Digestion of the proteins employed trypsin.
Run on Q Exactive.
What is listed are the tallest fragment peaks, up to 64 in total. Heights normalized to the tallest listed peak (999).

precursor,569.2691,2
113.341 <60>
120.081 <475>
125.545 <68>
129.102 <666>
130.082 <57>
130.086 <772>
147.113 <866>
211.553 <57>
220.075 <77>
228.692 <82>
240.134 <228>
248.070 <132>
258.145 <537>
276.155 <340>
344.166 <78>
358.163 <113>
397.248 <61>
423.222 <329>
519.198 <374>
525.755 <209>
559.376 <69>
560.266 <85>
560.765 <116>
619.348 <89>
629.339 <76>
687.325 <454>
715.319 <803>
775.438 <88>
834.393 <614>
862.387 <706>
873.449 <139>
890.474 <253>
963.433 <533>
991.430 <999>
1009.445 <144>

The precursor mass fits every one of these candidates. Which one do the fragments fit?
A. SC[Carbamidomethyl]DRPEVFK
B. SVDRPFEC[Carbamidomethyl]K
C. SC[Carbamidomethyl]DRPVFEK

Candidate C. Matches (b and y ions) = 8 for A, 3 for B and 13 for C.

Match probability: 0.99
Fragment matches: 120.081: imm. F; 129.102: y_1-H2O; 130.086: y_1-NH3; 147.113: y_1; 220.075: a_2; 248.070: b_2; 258.145: y_2-H2O; 276.155: y_2; 358.163: b_6^2; 423.222: y_3; 519.198: b_4; 525.755: y_8^2; 560.266: precursor-H2O^2; 560.765: precursor-H2O^2 13C; 619.348: y_5; 687.325: a_6; 715.319: b_6; 775.438: y_6; 834.393: a_7; 862.387: b_7; 873.449: y_7-NH3; 890.474: y_7; 963.433: a_8; 991.430: b_8